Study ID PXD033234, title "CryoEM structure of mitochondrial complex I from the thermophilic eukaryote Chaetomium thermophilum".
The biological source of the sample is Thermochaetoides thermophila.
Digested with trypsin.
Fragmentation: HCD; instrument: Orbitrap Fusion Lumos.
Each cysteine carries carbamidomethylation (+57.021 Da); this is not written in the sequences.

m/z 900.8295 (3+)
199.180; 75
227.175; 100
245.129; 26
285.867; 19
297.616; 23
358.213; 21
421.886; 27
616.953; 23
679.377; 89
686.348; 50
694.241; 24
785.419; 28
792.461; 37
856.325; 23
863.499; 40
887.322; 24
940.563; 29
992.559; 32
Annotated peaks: y6 at 679.377, y7 +I at 792.461, y8 +A at 863.499, b2 +LL at 227.175, a2 at 199.180, int PF at 245.129, int LPF at 358.213, int PFLEAQ at 686.348
Rank 1: LLLPFLEAQVASGNQQQAIYNALAK (weak)